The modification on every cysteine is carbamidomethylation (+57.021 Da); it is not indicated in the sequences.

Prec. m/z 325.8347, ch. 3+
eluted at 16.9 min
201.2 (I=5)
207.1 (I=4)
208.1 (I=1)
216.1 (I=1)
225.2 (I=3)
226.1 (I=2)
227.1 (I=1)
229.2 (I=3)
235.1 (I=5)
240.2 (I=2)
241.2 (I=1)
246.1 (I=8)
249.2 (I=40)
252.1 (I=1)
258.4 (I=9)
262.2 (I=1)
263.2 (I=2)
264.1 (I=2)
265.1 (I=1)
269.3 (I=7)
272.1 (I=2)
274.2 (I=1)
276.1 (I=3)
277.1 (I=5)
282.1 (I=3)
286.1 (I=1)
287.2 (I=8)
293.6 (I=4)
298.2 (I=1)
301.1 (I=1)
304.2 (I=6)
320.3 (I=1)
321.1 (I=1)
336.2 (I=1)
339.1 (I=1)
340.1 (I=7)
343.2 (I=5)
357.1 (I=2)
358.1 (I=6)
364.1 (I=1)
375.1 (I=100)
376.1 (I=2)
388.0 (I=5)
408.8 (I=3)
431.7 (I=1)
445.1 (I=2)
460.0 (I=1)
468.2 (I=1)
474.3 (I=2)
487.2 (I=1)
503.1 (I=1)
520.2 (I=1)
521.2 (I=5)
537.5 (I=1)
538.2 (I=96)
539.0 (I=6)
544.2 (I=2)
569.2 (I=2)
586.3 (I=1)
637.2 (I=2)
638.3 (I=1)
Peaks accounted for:
y2+: 276.1
y3+: 375.1
y3+ iso1: 376.1
Proposed peptide: GGSHYVVEK
Posterior probability: 0.99
Other candidates: -
Modified residues: none
Theoretical neutral mass: 974.4821 Da
Precursor mass error: +0.1 ppm
Intensity explained: 26%
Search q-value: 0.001
Protein match: Penicillin-binding protein 3 (pbpC, P42971)
Taxon: Bacillus subtilis
Observed mass: 974.482 Da
Order taken from the database: G1-V6, E8-K9

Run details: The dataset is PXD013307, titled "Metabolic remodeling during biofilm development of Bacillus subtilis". Sampled organism(s): Bacillus subtilis subsp. subtilis NCIB 3610 = ATCC 6051 = DSM 10. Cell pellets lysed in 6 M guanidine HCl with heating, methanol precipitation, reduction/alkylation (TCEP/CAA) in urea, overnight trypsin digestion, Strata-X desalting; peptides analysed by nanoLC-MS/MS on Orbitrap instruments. The sample: strain: NCIB 3610; material: pellicle biofilm cells; time: 32 h. Enzyme: trypsin. For these spectra the fragmentation method was HCD. Expect fragment mass errors of up to 0.5 m/z.